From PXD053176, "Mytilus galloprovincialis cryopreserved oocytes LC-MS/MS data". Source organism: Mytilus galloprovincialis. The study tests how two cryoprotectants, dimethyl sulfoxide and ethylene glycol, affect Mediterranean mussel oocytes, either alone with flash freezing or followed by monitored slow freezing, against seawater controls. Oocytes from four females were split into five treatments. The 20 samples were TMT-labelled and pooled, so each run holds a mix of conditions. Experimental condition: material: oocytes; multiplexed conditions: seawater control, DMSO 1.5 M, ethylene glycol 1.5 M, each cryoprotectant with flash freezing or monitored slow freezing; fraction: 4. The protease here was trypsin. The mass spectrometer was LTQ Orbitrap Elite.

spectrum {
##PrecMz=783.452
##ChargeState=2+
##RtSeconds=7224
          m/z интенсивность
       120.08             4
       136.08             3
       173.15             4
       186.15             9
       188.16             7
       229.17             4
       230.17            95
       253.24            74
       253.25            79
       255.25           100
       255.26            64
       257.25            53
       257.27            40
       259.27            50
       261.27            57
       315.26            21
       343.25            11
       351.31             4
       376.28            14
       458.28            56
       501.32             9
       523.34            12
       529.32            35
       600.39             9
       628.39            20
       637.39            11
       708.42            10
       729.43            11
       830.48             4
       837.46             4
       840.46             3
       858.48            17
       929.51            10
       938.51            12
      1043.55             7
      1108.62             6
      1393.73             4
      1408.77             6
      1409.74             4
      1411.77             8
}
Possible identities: {"(tmt)-IDAVTEANFK(tmt)": "very strong, 99%"}
Share of listed intensity explained: 40%
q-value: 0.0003
From protein: CD80-like immunoglobulin C2-set domain-containing protein (MGAL_10B046992, A0A8B6GVE1)
Residues: 330-339
Species: Mytilus galloprovincialis
Residues whose order the peaks leave open: none
Peak identities:
m/z 120.08: immonium F
m/z 230.17: cleaved tag
m/z 315.26: a(1)
m/z 343.25: b(1)
m/z 376.28: y(1)
m/z 458.28: b(2)
m/z 501.32: a(3)
m/z 523.34: y(2)
m/z 529.32: b(3)
m/z 600.39: a(4)
m/z 628.39: b(4)
m/z 637.39: y(3)
m/z 708.42: y(4)
m/z 729.43: b(5)
m/z 830.48: a(6)
m/z 837.46: y(5)
m/z 840.46: b(6)-H2O
m/z 858.48: b(6)
m/z 929.51: b(7)
m/z 938.51: y(6)
m/z 1043.55: b(8)
m/z 1108.62: y(8)